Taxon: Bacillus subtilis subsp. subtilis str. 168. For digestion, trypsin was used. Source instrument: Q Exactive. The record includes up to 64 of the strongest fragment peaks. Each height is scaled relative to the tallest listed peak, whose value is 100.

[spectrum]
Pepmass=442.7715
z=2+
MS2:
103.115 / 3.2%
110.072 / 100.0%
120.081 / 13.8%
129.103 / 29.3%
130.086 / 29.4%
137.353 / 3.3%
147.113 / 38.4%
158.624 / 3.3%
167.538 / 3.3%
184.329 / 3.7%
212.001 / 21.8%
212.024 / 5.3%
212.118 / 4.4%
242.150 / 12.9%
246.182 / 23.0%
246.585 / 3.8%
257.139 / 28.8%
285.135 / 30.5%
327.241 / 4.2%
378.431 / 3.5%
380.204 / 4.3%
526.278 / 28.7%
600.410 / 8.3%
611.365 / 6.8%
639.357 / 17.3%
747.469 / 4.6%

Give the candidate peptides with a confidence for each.
#1 HFIAGIVK (high, 99%)

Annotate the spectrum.
y1	147.11
y2	246.18
y6	600.41
y7	747.47
b2	285.14
b5	526.28
b6	639.36
y1-H2O	129.10
y1-NH3	130.09
b3-H2O	380.20
a2	257.14
a6	611.37
internal IAG	242.15
imm H	110.07
imm F	120.08

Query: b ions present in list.
b2, b5 and b6.

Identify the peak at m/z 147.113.
m/z 147.113 is y1: the last residue (K), charge 1+.

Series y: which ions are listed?
y1, y2, y6 and y7.

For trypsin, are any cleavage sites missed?
Count: 0.